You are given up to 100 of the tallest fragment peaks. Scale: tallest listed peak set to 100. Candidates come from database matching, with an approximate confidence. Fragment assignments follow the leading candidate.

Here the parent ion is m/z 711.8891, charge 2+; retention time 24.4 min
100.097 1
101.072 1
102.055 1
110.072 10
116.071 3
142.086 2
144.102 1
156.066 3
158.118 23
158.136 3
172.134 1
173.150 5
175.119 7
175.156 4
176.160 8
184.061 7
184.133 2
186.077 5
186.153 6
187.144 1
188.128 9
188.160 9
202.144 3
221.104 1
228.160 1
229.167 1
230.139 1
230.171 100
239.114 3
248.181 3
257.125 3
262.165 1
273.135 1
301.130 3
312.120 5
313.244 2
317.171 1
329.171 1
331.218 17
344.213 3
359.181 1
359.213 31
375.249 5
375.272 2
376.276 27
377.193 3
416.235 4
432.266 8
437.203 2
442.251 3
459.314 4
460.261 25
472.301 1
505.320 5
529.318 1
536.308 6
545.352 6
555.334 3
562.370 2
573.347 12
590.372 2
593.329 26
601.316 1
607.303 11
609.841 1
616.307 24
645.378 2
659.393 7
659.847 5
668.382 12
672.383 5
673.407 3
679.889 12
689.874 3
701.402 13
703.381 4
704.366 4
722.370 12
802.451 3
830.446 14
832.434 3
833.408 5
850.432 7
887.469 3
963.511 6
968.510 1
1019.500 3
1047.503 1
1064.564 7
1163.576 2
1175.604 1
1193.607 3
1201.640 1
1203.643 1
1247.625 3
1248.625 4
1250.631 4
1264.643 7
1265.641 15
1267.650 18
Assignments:
- y1, 376.276
- y2, 536.308
- y3, 593.329
- y4, 722.370
- y5, 850.432
- y6, 963.511
- y7, 1064.564
- b1, 359.213
- b2, 460.261
- b3, 573.347
- b4, 701.402
- b5, 830.446
- b6, 887.469
- b7, 1047.503
- y4-18, 704.366
- y5-17, 833.408
- b2-18, 442.251
- b3-18, 555.334
- a1, 331.218
- a2, 432.266
- a3, 545.352
- a4, 673.407
- a5, 802.451
- a7, 1019.500
- parent-17(2+), 703.381
- imm(Q), 101.072
- imm(E), 102.055
- intact tag, 230.171
Best candidate: (+229.16)-ETLQEGC(+57.02)K(+229.16)
Certainty: 0.99
Alternatives: n/a
PTMs: a TMT 6/10/11-plex tag on the N-terminus, carbamidomethylation on C7 and a TMT 6/10/11-plex tag on K8 | Monoisotopic mass: 1421.7590 Da | Explained intensity: 52% | Bonds covered: 7 of 7 | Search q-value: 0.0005 | Protein match: Tetratricopeptide repeat protein 33 (Ttc33, Q9D6K7) | Location: 49-56 | Measured neutral mass: 1421.764 Da

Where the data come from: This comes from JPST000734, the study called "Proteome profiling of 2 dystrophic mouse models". Taxonomy: Mus musculus. Proteins were cut into peptides with trypsin. Precursors were fragmented using HCD; instrument: Q Exactive.